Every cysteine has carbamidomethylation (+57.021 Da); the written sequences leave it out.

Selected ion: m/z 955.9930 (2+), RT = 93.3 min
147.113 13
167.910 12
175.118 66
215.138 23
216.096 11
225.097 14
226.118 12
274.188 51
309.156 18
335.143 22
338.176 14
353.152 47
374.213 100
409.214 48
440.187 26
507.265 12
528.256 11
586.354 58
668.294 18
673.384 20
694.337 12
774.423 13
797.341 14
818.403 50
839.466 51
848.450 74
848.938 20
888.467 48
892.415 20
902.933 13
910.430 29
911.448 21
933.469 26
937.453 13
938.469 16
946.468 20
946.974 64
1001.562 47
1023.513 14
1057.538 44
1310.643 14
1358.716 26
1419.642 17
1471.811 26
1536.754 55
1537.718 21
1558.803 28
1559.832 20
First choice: SQHSLDELINTSPQTIK
Posterior probability: 99%
Other candidates: n/a
PTMs: none | Chemical formula: C81H135N23O30 | Error: -1.6 ppm | Share of listed intensity explained: 47% | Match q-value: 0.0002 | Protein's organism: Mus musculus | Stretches of unproven order: S1-Q2, P13-I16
Annotated peaks: 147.113 is y1 | 215.138 is TI internal | 216.096 is b2 | 225.097 is HS internal | 226.118 is PQ internal | 335.143 is b3-H2O | 353.152 is b3 | 440.187 is b4 | 586.354 is y5 | 668.294 is b6 | 673.384 is y6 | 774.423 is y7 | 797.341 is b7 | 848.450 is y15 2+ | 888.467 is y8 | 892.415 is b8-H2O | 910.430 is b8 | 946.974 is p-H2O 2+ | 1001.562 is y9 | 1023.513 is b9 | 1358.716 is y12 | 1471.811 is y13 | 1558.803 is y14

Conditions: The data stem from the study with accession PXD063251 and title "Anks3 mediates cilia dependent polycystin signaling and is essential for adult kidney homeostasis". organism=Mus musculus. Sample conditions: strain: Pkd1 flox/flox; Pax8rtTA; TetOCre; material: primary kidney cell culture; extract: anti-Anks3 immunoprecipitate, 75 kDa gel band. Digestion was done with trypsin. Measured on Q Exactive Plus.